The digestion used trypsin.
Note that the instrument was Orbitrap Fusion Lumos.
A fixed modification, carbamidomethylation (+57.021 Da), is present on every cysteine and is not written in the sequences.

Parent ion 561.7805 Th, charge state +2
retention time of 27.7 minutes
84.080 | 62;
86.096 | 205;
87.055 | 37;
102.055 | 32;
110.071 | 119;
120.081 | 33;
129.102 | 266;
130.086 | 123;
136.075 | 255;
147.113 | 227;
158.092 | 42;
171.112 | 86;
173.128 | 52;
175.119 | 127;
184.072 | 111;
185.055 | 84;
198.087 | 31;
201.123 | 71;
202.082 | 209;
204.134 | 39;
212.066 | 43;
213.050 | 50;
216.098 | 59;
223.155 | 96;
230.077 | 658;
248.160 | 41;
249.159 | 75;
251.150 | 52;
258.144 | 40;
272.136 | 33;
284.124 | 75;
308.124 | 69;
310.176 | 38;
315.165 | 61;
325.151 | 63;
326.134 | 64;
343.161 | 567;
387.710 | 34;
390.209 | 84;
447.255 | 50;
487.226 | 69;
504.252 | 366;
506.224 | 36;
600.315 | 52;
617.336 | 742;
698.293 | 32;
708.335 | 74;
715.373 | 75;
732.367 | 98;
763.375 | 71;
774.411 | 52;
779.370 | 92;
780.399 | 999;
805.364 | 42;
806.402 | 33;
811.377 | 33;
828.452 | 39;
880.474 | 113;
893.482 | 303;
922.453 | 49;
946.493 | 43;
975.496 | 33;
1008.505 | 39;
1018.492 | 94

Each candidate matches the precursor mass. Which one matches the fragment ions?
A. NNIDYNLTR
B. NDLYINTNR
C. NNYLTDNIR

Candidate B, NDLYINTNR.

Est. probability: 0.99
Peak assignments:
* 175.119 = y1
* 390.209 = y3
* 504.252 = y4
* 617.336 = y5
* 780.399 = y6
* 893.482 = y7
* 1008.505 = y8
* 230.077 = b2
* 343.161 = b3
* 506.224 = b4
* 158.092 = y1-NH3
* 272.136 = y2-NH3
* 487.226 = y4-NH3
* 600.315 = y5-NH3
* 763.375 = y6-NH3
* 212.066 = b2-H2O
* 213.050 = b2-NH3
* 325.151 = b3-H2O
* 326.134 = b3-NH3
* 87.055 = a1
* 202.082 = a2
* 315.165 = a3
* 86.096 = immonium L/I
* 136.075 = immonium Y
Probable second peptide in the scan: GSAMHVDLYK [z=2] - y1 147.113, b3 216.098, y2 310.176, b7 698.293, y6 774.411, b8 811.377